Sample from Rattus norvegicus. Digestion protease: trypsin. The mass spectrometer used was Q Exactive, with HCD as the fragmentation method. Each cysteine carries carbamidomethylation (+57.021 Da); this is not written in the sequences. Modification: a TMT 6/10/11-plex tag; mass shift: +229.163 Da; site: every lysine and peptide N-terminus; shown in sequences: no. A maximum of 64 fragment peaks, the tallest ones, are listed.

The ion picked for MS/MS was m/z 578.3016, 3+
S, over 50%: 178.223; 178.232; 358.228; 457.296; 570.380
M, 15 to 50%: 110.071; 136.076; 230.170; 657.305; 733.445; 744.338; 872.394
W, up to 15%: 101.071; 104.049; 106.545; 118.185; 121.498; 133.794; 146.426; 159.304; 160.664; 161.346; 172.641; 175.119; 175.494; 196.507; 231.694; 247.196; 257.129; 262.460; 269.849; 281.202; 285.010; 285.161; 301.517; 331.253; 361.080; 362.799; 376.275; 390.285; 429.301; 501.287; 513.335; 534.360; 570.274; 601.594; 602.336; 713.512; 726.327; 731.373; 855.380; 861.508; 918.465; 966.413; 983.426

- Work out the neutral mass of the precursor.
  1731.883 Da, where the mass equals 3 times (m/z − 1.00728).

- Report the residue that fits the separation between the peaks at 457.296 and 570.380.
  The separation is 113.084, consistent with leucine or isoleucine (L/I) at residue mass 113.084.

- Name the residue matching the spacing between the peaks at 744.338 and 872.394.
  The peaks are 128.056 apart, matching glutamine (Q) with residue mass 128.059.

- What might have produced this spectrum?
  QVLYQQSSGHNSR
Probability correct: 0.99

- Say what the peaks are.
  Imm-Q at 101.07, Imm-H at 110.07, Imm-Y at 136.08, y1 at 175.12, whole tag at 230.17, y4 2+ at 257.13, b1 at 358.23, a2 at 429.30, b2 at 457.30, y5 at 570.27, b3 at 570.38, y6 at 657.31, y7-H2O at 726.33, b4 at 733.45, y7 at 744.34, b5 at 861.51, y8 at 872.39, y9-NH3 at 983.43

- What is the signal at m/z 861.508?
  The ion b5 accounts for m/z 861.508: the first 5 residues (QVLYQ), charge 1+.

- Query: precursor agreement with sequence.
  The calculated m/z equals 578.3025; accordingly, the error equals -1.5 ppm.

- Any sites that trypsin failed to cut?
  Missed cleavages: none.